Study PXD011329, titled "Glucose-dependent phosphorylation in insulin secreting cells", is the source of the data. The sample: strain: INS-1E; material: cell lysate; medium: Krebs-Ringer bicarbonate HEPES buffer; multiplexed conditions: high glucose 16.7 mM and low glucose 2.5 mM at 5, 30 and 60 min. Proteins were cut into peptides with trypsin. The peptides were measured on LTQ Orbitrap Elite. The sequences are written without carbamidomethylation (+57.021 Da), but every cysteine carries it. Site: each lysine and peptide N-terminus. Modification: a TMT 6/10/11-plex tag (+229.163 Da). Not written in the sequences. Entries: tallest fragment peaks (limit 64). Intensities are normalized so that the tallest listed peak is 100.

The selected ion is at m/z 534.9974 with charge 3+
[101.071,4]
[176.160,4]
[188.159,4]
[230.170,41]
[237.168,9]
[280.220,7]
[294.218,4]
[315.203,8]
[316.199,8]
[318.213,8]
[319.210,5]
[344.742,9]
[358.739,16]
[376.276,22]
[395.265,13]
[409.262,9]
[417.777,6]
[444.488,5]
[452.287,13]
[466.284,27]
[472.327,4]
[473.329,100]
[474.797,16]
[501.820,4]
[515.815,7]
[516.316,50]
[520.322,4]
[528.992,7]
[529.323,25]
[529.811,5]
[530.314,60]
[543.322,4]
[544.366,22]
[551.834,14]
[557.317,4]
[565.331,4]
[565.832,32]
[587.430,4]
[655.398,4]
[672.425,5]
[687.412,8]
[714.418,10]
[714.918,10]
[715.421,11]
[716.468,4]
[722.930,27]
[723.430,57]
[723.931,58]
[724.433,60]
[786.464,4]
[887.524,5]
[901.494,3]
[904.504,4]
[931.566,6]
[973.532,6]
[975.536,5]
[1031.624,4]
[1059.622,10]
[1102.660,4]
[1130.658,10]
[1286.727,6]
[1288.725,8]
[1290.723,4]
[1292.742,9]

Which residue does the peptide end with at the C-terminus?
Lysine, i.e. K.

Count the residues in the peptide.
8 amino acid residues.

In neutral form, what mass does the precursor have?
1601.970 Da [(m/z − 1.00728) × 3].

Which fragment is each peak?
{"101.07": "Imm-Q", "230.17": "intact tag", "237.17": "y2++", "294.22": "b1++", "358.74": "b2++", "376.28": "y1+", "409.26": "b3++", "466.28": "b4++", "473.33": "y2+", "528.99": "prec-H2O+++", "529.32": "prec-NH3+++", "530.31": "b5++", "544.37": "y3+", "557.32": "b6-NH3++", "565.83": "b6++", "587.43": "b1+", "655.40": "y4-NH3+", "672.43": "y4+", "716.47": "b2+", "786.46": "y5+", "931.57": "b4+", "1031.62": "a5+", "1059.62": "b5+", "1102.66": "a6+", "1130.66": "b6+"}

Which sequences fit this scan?
KETNQAPK
Conf.: firm, 99%
Lower-ranked matches: none

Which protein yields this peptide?
Leucine-rich repeat-containing protein 59 (Lrrc59, Q5RJR8), residues 219 to 226.

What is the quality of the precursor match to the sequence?
The m/z should be 534.9976 in theory, so the error is -0.4 ppm.

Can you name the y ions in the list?
y1, y2, y3, y4 and y5.

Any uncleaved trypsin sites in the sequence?
Yes, 1: after K1.